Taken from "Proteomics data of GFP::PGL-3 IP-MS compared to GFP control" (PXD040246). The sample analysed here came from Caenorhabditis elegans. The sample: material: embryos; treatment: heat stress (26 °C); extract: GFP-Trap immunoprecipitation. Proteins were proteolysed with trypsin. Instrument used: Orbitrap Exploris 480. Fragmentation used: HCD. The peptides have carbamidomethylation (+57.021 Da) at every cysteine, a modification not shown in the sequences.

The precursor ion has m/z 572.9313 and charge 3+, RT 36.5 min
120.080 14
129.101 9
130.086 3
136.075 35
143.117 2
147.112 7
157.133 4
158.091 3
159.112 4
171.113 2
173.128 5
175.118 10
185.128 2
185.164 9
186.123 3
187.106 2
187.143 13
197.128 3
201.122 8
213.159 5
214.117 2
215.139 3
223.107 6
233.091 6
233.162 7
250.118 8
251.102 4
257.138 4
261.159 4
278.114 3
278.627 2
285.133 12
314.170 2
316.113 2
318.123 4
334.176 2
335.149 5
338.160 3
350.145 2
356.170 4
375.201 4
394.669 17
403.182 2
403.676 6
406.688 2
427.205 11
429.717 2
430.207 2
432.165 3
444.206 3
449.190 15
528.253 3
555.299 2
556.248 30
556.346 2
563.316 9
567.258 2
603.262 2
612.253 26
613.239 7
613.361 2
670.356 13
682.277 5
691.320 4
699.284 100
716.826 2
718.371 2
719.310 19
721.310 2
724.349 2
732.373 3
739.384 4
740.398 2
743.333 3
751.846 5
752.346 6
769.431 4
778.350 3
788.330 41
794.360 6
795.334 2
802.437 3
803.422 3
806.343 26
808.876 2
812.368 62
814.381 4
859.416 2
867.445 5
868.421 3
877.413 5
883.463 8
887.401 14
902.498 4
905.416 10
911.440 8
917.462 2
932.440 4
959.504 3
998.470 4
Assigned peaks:
| m/z | ion |
|---|---|
| 699.28 | y5+ |
| 812.37 | y6+ |
| 788.33 | b7-H2O+ |
| 136.08 | immonium Y |
| 556.25 | b5+ |
| 612.25 | y4+ |
| 806.34 | b7+ |
| 719.31 | b6+ |
| 394.67 | b7-H2O++ |
| 449.19 | y3+ |
| 887.40 | b8-H2O+ |
| 120.08 | immonium F |
| 285.13 | b2+ |
| 427.21 | b4+ |
| 905.42 | b8+ |
| 175.12 | y1+ |
| 185.16 | VL-CO internal |
| 911.44 | y7+ |
| 201.12 | LS internal |
| 250.12 | YN-CO internal |
| 223.11 | YS-CO internal |
| 403.68 | b7++ |
| 233.09 | YS-H2O internal |
| 794.36 | y6-H2O+ |
| 213.16 | VL internal |
| 173.13 | LS-CO internal |
| 335.15 | y2+ |
| 877.41 | a8+ |
| 159.11 | SV-CO internal |
| 257.14 | a2+ |
| 356.17 | b3+ |
| 251.10 | YS internal |
| 318.12 | y2-NH3+ |
| 998.47 | y8+ |
| 691.32 | a6+ |
| 432.17 | y3-NH3+ |
| 528.25 | a5+ |
| 778.35 | a7+ |
| 278.11 | YN internal |
| 444.21 | b8-H2O++ |
| 338.16 | b3-H2O+ |
| 158.09 | y1-NH3+ |
| 795.33 | y6-NH3+ |
| 187.11 | SV internal |
| 406.69 | y6++ |
| 278.63 | b5++ |
| 350.15 | y5++ |
| 716.83 | y12++ |
| 567.26 | p-NH3+++ |
Call: HFAAEYSVLSYNCR
Estimated probability: 99%
Alternative assignments: none
PTMs: only the fixed ones
Formula: C76H109N21O23S
Bond coverage: 12 of 13
Observed mass: 1715.772 Da
Order not shown by the fragments: H1-F2